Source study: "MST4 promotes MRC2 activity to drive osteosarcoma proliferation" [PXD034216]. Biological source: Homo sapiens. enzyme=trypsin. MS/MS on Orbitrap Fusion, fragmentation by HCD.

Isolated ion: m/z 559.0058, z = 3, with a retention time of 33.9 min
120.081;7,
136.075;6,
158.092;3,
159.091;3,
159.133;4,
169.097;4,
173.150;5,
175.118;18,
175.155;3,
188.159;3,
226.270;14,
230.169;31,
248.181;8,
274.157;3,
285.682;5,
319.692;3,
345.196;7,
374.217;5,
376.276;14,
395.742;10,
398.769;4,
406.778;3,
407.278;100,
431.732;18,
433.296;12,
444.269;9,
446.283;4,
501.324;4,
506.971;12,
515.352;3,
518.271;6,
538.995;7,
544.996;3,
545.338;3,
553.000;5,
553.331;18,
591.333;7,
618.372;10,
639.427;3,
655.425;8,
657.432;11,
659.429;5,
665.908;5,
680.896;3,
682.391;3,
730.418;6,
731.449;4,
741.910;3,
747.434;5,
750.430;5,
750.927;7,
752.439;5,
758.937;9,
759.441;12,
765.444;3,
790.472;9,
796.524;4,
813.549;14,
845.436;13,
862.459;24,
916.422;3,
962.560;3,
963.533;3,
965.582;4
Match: (tmt)-DVFRDPALK(tmt)R - 99%
Elemental formula: C70[13C]8H129N19[15N]2O19
Error: -1.6 ppm
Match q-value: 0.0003
Taxon: Homo sapiens
Residues the ladder does not order: P6-K9
Peak annotations:
mz,ion
407.278,y5(2+)
230.169,whole tag
862.459,b5
431.732,b5(2+)
175.118,y1
553.331,precursor-NH3(3+)
813.549,y5
845.436,b5-NH3
444.269,b2
591.333,b3
345.196,b1
120.081,F immonium
518.271,int. VFRD
665.908,y9(2+)
374.217,b4(2+)
747.434,b4
553.000,precursor-H2O(3+)
398.769,y5-NH3(2+)
169.097,int. PA
796.524,y5-NH3
515.352,y2-NH3
158.092,y1-NH3